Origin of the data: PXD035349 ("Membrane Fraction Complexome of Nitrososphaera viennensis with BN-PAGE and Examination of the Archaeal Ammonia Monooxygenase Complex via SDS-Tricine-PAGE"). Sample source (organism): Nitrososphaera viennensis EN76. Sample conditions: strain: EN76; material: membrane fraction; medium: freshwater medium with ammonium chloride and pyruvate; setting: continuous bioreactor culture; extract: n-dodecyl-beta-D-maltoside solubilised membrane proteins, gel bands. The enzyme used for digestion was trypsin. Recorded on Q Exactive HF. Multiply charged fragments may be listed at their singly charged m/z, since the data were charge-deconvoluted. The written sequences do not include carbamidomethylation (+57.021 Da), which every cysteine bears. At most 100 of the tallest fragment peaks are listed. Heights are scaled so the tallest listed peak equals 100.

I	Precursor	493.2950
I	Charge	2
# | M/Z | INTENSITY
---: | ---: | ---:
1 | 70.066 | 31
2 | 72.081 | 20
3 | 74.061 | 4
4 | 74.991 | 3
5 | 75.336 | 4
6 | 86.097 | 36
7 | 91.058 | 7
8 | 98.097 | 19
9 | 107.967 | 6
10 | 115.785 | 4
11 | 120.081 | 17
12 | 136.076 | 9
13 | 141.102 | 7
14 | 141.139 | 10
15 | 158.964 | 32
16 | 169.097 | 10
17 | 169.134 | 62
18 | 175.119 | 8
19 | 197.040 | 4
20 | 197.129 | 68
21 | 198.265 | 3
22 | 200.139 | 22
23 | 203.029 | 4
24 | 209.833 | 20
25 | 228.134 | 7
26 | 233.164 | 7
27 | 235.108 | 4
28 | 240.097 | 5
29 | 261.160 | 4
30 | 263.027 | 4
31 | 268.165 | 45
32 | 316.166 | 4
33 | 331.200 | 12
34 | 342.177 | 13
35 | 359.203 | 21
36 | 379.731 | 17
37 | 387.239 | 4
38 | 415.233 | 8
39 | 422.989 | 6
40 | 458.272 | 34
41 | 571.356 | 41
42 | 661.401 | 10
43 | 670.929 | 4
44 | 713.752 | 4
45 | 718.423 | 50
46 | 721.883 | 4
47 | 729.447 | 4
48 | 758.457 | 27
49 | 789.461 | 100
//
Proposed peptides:
- (+26.02)-VAAFIVPSR [good, 85%]
Monoisotopic mass: 984.5757 Da
Explained intensity: 69%
Bond coverage: 6 of 8
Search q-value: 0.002
Species: Nitrososphaera viennensis
Neutral mass: 984.575 Da
Order not fixed by the main ion series: V1-A2, P7-S8
Assigned peaks: {"70.066": "imm. P", "72.081": "imm. V", "86.097": "imm. L/I", "98.097": "a1+", "120.081": "imm. F", "169.134": "a2+", "175.119": "y1+", "197.129": "b2+", "233.164": "internal FI-CO", "261.160": "internal FI", "268.165": "b3+", "342.177": "y3-NH3+", "359.203": "y3+", "387.239": "a4+", "415.233": "b4+", "458.272": "y4+", "571.356": "y5+", "718.423": "y6+", "789.461": "y7+"}